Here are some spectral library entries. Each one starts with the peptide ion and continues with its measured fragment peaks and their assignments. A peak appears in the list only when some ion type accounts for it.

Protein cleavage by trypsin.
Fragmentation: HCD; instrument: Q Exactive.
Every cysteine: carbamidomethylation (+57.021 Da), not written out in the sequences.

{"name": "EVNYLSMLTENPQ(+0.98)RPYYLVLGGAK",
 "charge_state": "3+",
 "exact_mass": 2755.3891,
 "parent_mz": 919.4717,
 "Mz": [201.123, 211.107, 214.118, 218.149, 219.079, 229.118, 250.118, 275.171, 278.113, 325.150, 332.163, 332.192, 343.161, 391.197, 445.276, 478.229, 488.214, 506.224, 544.345, 731.906, 788.928, 853.450, 853.950, 903.972, 960.514, 1026.036, 1026.536, 1069.551, 1070.052, 1080.608, 1117.588, 1126.093, 1126.594, 1207.625, 1208.126, 1264.645, 1462.807],
 "i": [45, 23, 6, 9, 6, 17, 30, 15, 17, 69, 7, 42, 42, 13, 34, 14, 21, 15, 10, 11, 14, 7, 9, 26, 24, 19, 30, 67, 100, 9, 6, 32, 52, 10, 17, 12, 11],
 "annotation": ["a2", "b2-H2O", "int(VN)", "y2", "int(SM)", "b2", "int(NY-CO)", "y3", "int(NY)", "b3-H2O", "int(LSM)", "y4", "b3", "int(NYL)", "y5", "a4", "b4-H2O", "b4", "y6", "y13++", "y14++", "y15++", "y15++ iso1", "y16++", "y17++", "y18++", "y18++ iso1", "y19++", "y19++ iso1", "y10", "y20-NH3++", "y20++", "y20++ iso1", "y21++", "y21++ iso1", "y22++", "y13"]}
Probability: 95%

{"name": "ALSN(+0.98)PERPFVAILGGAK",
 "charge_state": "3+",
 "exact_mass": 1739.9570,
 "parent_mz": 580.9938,
 "Mz": [120.081, 129.102, 130.086, 143.118, 147.113, 157.133, 171.113, 185.128, 200.139, 201.123, 218.150, 228.134, 272.160, 275.171, 332.192, 383.203, 445.276, 558.360, 564.847, 629.402, 669.384, 677.895, 735.408, 735.910, 778.924, 972.587, 1112.572],
 "i": [12, 23, 14, 5, 21, 98, 5, 34, 4, 7, 11, 6, 5, 11, 29, 8, 22, 6, 6, 8, 6, 100, 6, 7, 48, 9, 8],
 "annotation": ["imm. F", "y1-H2O", "y1-NH3", "int(VA-CO)", "y1", "a2", "int(VA)", "b2", "y2-H2O", "y2-NH3", "y2", "int(LGG)", "b3", "y3", "y4", "int(PER)", "y5", "y6", "y11++", "y7", "y13-NH3++", "y13++", "y14++", "y14++ iso1", "y15++", "y10", "b10"]}
Probability: 99%

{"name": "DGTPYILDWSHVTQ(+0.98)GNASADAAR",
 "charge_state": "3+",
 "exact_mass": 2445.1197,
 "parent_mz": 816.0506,
 "Mz": [173.056, 175.119, 201.123, 233.128, 246.109, 261.123, 274.103, 317.193, 374.208, 590.290, 602.320, 649.807, 661.327, 775.370, 786.360, 832.392, 843.874, 844.377, 900.417, 900.920, 956.963, 957.463, 961.432, 1038.497, 1038.996, 1062.483, 1087.020, 1161.549, 1298.610, 1385.641, 1571.720],
 "i": [17, 26, 13, 77, 19, 85, 22, 45, 34, 31, 13, 17, 17, 16, 18, 49, 23, 26, 34, 51, 27, 52, 30, 17, 33, 100, 33, 48, 19, 15, 11],
 "annotation": ["b2", "y1", "int(VT)", "int(PY-CO)", "a3", "int(PY)", "b3", "y3", "int(PYI)", "y6", "int(PYILD)", "y13++", "y7", "y8", "y15++", "y9", "y16++", "y16++ iso1", "y17++", "y17++ iso1", "y18++", "y18++ iso1", "y10", "y19++", "y19++ iso1", "y11", "y20++", "y12", "y13", "y14", "y15"]}
Probability: 99%